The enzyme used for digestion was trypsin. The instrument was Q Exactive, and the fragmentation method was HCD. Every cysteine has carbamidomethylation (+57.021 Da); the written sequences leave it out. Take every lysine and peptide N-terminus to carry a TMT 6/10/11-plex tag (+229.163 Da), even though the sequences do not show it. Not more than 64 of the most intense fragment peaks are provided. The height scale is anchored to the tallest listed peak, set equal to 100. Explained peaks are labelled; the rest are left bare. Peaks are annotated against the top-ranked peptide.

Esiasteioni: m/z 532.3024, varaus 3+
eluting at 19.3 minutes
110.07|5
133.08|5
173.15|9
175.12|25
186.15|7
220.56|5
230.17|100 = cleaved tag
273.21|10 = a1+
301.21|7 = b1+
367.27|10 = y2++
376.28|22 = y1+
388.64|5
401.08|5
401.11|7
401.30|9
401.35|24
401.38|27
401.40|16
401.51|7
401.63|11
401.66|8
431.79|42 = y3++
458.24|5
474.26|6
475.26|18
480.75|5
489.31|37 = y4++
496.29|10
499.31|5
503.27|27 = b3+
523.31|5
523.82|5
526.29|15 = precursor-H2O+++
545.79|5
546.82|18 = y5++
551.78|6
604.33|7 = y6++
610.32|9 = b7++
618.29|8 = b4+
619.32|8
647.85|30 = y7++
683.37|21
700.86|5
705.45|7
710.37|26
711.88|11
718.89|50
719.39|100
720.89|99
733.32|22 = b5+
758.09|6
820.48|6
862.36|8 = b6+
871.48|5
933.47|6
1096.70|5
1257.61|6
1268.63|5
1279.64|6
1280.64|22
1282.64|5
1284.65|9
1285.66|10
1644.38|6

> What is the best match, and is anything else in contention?
ASDDDEKK
Est. probability: 0.99